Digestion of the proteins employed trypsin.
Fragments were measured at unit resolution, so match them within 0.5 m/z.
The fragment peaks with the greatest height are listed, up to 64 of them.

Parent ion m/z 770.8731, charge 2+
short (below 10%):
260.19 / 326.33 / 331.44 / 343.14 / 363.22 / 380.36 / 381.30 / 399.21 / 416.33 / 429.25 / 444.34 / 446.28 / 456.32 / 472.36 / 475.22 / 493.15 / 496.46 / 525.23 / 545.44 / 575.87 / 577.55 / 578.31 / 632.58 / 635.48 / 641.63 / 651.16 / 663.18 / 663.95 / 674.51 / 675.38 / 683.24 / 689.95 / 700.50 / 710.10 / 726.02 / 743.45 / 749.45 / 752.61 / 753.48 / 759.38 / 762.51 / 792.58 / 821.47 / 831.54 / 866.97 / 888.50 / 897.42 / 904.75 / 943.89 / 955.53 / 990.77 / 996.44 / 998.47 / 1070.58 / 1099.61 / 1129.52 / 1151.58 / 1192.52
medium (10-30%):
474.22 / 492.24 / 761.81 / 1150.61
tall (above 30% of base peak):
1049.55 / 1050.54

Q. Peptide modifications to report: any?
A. No, none to report.

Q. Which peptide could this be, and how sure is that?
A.
#1 SGDMTPMFETIIAK (almost certain)

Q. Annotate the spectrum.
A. b3 (260.19); y3 (331.44); b5-18 (474.22); b5 (492.24); b5+i (493.15); y5 (545.44); y10^2 (575.87); y6 (674.51); y6+i (675.38); parent-18^2 (761.81); y7 (821.47); y9 (1049.55); y9+i (1050.54); y10 (1150.61); y10+i (1151.58)

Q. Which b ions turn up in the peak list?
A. b3 and b5.

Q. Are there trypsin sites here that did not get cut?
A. Missed cleavages: none.

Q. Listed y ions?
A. y3, y5, y6, y7, y9 and y10.

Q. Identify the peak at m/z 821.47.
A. Assignment for m/z 821.47: y7, i.e. the last 7 residues (FETIIAK), charge 1+.